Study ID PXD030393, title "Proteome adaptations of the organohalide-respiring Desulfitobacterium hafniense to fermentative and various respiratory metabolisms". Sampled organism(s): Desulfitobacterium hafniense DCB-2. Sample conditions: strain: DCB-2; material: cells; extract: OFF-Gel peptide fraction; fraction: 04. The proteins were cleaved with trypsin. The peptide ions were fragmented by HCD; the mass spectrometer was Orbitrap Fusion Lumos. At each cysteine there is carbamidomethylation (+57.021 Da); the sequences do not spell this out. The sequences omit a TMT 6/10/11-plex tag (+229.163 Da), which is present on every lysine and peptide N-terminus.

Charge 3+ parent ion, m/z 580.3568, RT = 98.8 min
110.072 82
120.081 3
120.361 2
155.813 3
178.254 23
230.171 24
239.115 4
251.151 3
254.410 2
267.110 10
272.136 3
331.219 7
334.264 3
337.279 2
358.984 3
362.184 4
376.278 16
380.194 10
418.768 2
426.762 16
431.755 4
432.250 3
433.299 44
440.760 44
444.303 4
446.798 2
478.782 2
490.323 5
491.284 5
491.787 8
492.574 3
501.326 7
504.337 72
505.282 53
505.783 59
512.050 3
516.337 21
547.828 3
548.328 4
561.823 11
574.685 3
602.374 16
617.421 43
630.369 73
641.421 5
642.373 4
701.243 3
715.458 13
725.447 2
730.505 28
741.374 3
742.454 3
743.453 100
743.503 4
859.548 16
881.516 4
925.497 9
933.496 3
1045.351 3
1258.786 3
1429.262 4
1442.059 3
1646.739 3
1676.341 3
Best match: TIGELHELLAGK
Probability: 0.99
Calculated mass: 1738.0395 Da
Precursor mass error: +5.2 ppm
Matched intensity: 81%
Backbone bonds with an ion: 11 of 11
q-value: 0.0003
Observed mass: 1738.049 Da
Annotated peaks:
110.072 82 immonium H
120.081 3 unknown
120.361 2 unknown
155.813 3 unknown
178.254 23 unknown
230.171 24 tag ion
239.115 4 internal HE-CO
251.151 3 internal LH
254.410 2 unknown
267.110 10 internal HE
272.136 3 unknown
331.219 7 b1
334.264 3 unknown
337.279 2 unknown
358.984 3 unknown
362.184 4 internal ELH-H2O
376.278 16 y1
380.194 10 internal ELH
418.768 2 unknown
426.762 16 unknown
431.755 4 b6-H2O++
432.250 3 unknown
433.299 44 y2
440.760 44 b6++
444.303 4 b2
446.798 2 unknown
478.782 2 unknown
490.323 5 unknown
491.284 5 unknown
491.787 8 unknown
492.574 3 unknown
501.326 7 b3
504.337 72 y3
505.282 53 b7++
505.783 59 b7++ iso1
512.050 3 unknown
516.337 21 unknown
547.828 3 unknown
548.328 4 unknown
561.823 11 b8++
574.685 3 p-NH3+++
602.374 16 a4
617.421 43 y4
630.369 73 b4
641.421 5 unknown
642.373 4 unknown
701.243 3 unknown
715.458 13 a5
725.447 2 b5-H2O
730.505 28 y5
741.374 3 unknown
742.454 3 unknown
743.453 100 b5
743.503 4 unknown
859.548 16 y6
881.516 4 unknown
925.497 9 unknown
933.496 3 unknown
1045.351 3 unknown
1258.786 3 unknown
1429.262 4 unknown
1442.059 3 unknown
1646.739 3 unknown
1676.341 3 unknown